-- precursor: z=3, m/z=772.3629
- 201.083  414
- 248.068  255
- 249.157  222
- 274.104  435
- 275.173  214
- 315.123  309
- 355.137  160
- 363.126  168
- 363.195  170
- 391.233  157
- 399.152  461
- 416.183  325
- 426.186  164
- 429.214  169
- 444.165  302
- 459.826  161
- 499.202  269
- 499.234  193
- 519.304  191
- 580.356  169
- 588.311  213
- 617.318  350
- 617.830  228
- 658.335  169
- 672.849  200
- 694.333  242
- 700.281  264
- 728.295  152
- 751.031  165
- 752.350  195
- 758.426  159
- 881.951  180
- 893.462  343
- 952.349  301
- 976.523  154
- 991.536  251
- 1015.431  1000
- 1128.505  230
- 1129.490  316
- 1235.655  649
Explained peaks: 1015.431 b10, 274.104 b3, 617.318 y6, 893.462 y8, 499.202 b10-H2O(2+), 700.281 b7, 1128.505 b11, 275.173 y3, 751.031 precursor-CH4SO(3+)
Match: DGTTHSTSLDLFM[Oxidation]YLNEVAGK - 90%
PTMs: oxidation on M13; Elemental formula: C100H155N25O36S; Monoisotopic mass: 2314.0787 Da; Explained intensity: 31%; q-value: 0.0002; Protein match: Argininosuccinate synthase (Ass1, P09034); Residues: 240-260; Organism: Rattus norvegicus; Measured neutral mass: 2314.067 Da; Residues whose order the peaks leave open: D1-T3, T4-T7, S8-D10, F12-M13, Y14-L15, N16-V18, A19-K21

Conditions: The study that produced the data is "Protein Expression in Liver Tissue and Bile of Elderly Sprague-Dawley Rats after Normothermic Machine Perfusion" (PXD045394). Derived from Rattus norvegicus. Sample conditions: strain: Sprague-Dawley; material: liver tissue. Protein cleavage by trypsin. The measurements were made on impact II.